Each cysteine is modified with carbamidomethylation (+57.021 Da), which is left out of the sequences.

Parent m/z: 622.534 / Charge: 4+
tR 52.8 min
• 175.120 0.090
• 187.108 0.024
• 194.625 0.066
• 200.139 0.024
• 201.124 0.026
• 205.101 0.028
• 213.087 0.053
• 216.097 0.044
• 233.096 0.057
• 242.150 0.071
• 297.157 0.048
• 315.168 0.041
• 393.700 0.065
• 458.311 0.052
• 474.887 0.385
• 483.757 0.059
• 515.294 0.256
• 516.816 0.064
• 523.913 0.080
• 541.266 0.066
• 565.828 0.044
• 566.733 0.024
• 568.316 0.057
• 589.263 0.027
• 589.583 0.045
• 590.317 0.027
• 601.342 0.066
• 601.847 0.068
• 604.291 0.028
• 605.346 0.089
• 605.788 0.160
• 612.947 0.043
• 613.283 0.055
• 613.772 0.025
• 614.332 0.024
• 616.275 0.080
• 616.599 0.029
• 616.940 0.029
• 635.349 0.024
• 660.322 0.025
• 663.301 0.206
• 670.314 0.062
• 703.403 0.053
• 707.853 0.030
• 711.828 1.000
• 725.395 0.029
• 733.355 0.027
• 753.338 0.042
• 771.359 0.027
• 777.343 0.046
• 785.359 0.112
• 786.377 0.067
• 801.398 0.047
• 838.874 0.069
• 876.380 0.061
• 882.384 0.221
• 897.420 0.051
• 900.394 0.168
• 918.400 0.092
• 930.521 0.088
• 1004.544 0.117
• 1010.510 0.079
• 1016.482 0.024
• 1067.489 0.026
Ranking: {"EEAKTETEFPDEDEETRLYR": 0.90}
Mods: none; Elemental formula: C105H159N27O43; Calculated monoisotopic mass: 2486.1085 Da; Explained intensity: 49%; Bond coverage: 8 of 19
Ions assigned:
175.12 y1+
200.14 int(AK)
213.09 int(PD)
474.89 y11+++
483.76 y7++
523.91 y12+++
541.27 y8++
605.79 y9++
663.30 y10++
670.31 b6-H2O+
711.83 y11++
771.36 b7-H2O+
785.36 y12++
900.39 y14++
918.40 b8+

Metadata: The biological source of the sample is Homo sapiens. Sample conditions: strain: U2OS; treatment: hydroxyurea; time: 24 h; extract: His10-SUMO-2 conjugate purification (denaturing). The protease used was trypsin. Fragmentation was done with HCD.